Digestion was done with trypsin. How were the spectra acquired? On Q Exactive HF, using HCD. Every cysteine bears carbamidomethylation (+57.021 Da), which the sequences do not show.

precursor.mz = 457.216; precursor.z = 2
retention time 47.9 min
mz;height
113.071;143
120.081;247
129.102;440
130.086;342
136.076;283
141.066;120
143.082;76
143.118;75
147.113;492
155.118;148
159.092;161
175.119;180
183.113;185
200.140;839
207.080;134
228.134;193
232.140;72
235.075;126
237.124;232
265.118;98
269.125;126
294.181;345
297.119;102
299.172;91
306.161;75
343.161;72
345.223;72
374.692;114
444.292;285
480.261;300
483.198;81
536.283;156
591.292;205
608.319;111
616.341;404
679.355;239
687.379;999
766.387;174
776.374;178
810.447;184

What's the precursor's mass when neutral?
Evaluating 2 × (m/z − 1.00728) gives 912.417 Da.

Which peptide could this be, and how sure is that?
M(+15.99)SAQWFK (near certain)

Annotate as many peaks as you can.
{"120.081": "immonium F", "129.102": "y1-H2O", "130.086": "y1-NH3", "147.113": "y1", "159.092": "immonium W", "207.080": "a2", "235.075": "b2", "294.181": "y2", "374.692": "y6-H2O^2", "480.261": "y3", "591.292": "y4-NH3", "608.319": "y4", "679.355": "y5", "766.387": "y6"}

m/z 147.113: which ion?
That peak, m/z 147.113, is y1: the last residue (K), charge 1+.

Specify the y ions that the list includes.
y1, y2, y3, y4, y5 and y6.

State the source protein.
Beta-glucosidase 44 (BGLU44, Q9LV33, Arabidopsis thaliana), residues 498 to 504 (shared; other genes: 3).